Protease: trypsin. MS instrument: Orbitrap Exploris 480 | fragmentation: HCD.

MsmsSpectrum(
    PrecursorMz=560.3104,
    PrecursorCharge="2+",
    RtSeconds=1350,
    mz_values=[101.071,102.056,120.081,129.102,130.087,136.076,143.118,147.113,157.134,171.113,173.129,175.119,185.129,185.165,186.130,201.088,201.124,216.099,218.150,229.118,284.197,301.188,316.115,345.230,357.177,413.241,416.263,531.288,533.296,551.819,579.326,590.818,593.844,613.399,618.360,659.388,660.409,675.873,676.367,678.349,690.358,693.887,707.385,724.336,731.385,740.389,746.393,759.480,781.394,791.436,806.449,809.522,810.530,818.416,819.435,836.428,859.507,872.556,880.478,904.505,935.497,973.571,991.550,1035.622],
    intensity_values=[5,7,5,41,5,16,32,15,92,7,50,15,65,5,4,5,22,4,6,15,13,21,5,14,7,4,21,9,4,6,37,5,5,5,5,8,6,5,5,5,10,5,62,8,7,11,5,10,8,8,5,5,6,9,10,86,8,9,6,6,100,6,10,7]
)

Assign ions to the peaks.
  935.497 y8
  157.134 a2
  836.428 y7
  185.129 b2
  707.385 y6
  579.326 y5
  143.118 internal-GI-CO
  201.124 internal-VE-CO
  416.263 y4
  136.076 Y immonium
  229.118 internal-VE
  175.119 y1
  284.197 b3
  690.358 y6-NH3
  818.416 y7-H2O
  102.056 E immonium
  171.113 internal-GI
  357.177 internal-VEQ
  101.071 Q immonium
  413.241 b4

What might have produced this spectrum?
#1 AIVEQYAGIR (0.90)

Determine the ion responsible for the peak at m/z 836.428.
The m/z 836.428 peak is y7, meaning the last 7 residues (EQYAGIR), charge 1+.

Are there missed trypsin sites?
There are none.

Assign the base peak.
m/z 935.497 represents y8, namely the last 8 residues (VEQYAGIR), charge 1+.